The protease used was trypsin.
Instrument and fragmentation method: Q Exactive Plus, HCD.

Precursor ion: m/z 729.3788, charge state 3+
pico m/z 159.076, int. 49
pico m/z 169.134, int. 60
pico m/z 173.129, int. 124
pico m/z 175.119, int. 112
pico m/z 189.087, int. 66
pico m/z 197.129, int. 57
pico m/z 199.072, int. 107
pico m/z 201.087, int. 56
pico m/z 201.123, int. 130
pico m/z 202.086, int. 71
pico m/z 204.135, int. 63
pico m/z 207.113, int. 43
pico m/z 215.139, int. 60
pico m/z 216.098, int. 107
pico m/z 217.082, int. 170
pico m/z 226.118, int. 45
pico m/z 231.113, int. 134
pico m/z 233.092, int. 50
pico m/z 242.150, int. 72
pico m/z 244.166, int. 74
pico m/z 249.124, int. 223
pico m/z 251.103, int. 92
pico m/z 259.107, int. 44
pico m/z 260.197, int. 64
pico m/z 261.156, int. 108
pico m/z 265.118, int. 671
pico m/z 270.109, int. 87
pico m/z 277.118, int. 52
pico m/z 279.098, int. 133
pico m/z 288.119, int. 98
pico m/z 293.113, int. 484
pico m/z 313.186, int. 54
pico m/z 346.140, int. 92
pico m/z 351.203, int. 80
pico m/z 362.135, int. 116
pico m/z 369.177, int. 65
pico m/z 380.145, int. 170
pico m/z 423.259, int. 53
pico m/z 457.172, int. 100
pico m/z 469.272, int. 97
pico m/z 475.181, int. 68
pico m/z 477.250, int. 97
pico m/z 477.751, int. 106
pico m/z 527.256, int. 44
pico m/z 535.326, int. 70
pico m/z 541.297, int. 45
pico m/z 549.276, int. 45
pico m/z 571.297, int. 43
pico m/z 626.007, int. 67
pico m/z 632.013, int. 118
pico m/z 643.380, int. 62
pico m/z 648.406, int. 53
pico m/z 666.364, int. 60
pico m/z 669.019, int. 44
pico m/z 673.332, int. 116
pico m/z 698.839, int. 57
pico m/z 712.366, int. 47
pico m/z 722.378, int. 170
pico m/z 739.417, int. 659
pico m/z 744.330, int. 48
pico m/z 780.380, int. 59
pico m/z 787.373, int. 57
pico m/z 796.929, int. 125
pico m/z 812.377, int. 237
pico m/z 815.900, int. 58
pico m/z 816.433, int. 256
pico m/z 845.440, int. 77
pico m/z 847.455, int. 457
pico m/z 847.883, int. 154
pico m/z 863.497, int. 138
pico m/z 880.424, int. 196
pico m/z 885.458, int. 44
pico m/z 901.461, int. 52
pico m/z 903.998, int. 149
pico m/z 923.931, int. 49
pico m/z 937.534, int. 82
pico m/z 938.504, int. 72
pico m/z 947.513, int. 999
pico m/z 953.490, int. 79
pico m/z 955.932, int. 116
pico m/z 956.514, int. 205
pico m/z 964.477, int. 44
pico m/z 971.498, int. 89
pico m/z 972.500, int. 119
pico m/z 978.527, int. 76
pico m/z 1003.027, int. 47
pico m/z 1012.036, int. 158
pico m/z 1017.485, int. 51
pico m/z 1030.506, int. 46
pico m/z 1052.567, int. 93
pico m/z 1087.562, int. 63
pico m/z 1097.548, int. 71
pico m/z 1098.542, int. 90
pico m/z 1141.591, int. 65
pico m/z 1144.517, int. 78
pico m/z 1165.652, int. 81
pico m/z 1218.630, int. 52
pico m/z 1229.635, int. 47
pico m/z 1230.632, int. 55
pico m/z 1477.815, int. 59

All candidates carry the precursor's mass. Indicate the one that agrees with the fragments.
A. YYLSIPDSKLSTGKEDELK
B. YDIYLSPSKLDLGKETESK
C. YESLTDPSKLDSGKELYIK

The answer is YESLTDPSKLDSGKELYIK, option C. A count of matched b and y ions gives 3 for A, 3 for B and 15 for C.

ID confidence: secure
Peak assignments: y2 at 260.197, a2 at 265.118, b2 at 293.113, int(PSK) at 313.186, b3-18 at 362.135, b3 at 380.145, y3 at 423.259, y8^2 at 469.272, int(PSKLD) at 541.297, y17^3 at 632.013, y13^2 at 739.417, y14^2 at 796.929, y15^2 at 847.455, y16^2 at 903.998, y8 at 937.534, y17-18^2 at 938.504, y17^2 at 947.513, y18-18^2 at 1003.027, y18^2 at 1012.036, y9 at 1052.567, y10 at 1165.652, y13 at 1477.815